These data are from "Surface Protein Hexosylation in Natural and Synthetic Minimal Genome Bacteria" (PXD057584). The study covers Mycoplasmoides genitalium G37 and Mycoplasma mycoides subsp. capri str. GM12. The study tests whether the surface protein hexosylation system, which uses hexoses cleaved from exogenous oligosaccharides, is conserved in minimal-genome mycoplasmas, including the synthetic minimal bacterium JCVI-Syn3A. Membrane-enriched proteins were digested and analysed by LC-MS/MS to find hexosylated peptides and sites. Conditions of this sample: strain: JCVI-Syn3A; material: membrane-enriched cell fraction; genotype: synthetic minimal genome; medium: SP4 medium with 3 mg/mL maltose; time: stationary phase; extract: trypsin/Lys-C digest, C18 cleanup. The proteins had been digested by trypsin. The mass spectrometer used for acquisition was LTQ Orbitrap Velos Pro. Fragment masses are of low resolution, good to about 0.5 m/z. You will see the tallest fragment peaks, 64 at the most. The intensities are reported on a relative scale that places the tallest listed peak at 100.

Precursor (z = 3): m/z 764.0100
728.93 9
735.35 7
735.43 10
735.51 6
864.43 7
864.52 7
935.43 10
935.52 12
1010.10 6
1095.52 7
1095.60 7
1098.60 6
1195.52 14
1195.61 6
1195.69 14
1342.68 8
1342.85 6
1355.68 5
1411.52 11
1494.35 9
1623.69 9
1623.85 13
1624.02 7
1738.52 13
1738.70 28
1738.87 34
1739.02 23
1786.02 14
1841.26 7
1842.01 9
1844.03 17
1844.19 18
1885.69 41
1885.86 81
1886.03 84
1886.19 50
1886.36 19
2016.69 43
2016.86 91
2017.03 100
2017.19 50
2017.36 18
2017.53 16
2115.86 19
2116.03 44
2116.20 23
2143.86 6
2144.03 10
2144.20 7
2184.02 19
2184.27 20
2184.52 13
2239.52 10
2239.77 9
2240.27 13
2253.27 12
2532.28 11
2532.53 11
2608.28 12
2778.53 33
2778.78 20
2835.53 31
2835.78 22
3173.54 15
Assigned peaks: 735.43 [y6] | 864.52 [y7] | 935.52 [y8] | 1095.60 [b10] | 1098.60 [y9] | 1195.69 [y10] | 1342.68 [y11] | 1355.68 [b12] | 1623.85 [y14] | 1738.87 [y15] | 1886.03 [y16] | 2017.03 [y17] | 2116.03 [y18] | 2144.03 [b19]
Call: SSVMFDGSHFPYAENLEMTK
Certainty: very strong
PTMs: none
Calculated monoisotopic mass: 2289.0082 Da
Neutral mass: 2289.008 Da